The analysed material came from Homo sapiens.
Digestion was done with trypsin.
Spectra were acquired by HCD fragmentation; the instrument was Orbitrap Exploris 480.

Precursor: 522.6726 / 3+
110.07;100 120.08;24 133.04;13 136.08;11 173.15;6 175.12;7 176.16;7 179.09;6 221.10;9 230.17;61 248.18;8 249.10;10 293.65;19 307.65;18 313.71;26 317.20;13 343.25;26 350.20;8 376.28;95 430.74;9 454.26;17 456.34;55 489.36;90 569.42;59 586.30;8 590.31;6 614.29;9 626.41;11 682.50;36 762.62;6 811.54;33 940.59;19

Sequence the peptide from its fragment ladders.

The 3+ precursor at m/z 522.6726 corresponds to a neutral mass of 1564.996 Da.

For the y series, read from the C-terminus and start from water plus a proton (19.018):
y1 376.28: +357.26 = K(+229.16)
y2 489.36: +113.08 = L/I
y3 626.41: +137.05 = H
Beyond the last y ion, up to the whole peptide (MH+): 939.59 = unidentified residues

For the b series, read from the N-terminus and start from a proton (1.007):
b1 343.25: +342.24 = L/I with the terminal +229.16
b2 456.34: +113.09 = L/I
b3 569.42: +113.08 = L/I
b4 682.50: +113.08 = L/I
b5 811.54: +129.04 = E
b6 940.59: +129.05 = E
Beyond the last b ion, up to the whole peptide (MH+, less water): 607.40 = unidentified residues

The spectrum matches (tmt)-LIILEEHLK(tmt), whose calculated mass is 1564.996 Da. The ladders do not distinguish L from I.

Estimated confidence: almost certain
Matched peaks: immonium H 110.07, tag ion 230.17, y3++ 313.71, b1 343.25, y1 376.28, b2 456.34, y2 489.36, b3 569.42, y3 626.41, b4 682.50, b5 811.54, b6 940.59